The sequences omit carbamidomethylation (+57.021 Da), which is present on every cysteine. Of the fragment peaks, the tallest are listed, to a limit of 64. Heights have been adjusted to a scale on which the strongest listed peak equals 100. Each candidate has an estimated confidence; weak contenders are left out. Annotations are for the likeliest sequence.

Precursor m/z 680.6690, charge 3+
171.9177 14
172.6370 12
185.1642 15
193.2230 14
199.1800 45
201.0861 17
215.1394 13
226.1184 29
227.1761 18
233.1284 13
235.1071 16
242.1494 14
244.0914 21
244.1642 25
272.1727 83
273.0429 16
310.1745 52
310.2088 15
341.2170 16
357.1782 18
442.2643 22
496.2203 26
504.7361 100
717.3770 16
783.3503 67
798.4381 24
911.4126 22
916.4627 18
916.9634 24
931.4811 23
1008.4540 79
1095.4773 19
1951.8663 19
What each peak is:
  310.17 y2 +YK
  783.35 y6
  911.41 y7 +Q
  1008.45 y8 +P
  504.74 y8²⁺
  1095.48 y9 +S
  227.18 b2 +LL
  341.22 b3 +N
  442.26 b4 +T
  798.44 b7 +LQD
  496.22 y8-NH3²⁺
  199.18 a2
  215.14 int TL
  226.12 int PQ
  235.11 int FS
  242.15 int LQ
  244.09 int QD
  357.18 int LQD
Peptide candidates:
1) LLNTLQDFSPQTEQDYK - very high, 99%
Modifications: none | Precursor mass error: +0.2 ppm | Matched intensity: 65% | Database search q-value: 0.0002 | Organism: Aquifex aeolicus

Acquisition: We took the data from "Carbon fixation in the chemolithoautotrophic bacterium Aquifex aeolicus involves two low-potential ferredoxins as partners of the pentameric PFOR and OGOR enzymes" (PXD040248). organism=Aquifex aeolicus. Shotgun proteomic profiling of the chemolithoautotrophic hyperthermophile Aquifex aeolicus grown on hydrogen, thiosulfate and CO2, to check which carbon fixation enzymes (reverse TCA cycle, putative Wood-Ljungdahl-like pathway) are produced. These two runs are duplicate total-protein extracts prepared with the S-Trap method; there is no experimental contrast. Recorded for this sample: strain: VF5; material: cells; medium: SME mineral medium with H2/CO2 and thiosulfate; time: late exponential phase; extract: soluble fraction. Digestion protease: trypsin. Precursors were fragmented using HCD; instrument: Q Exactive.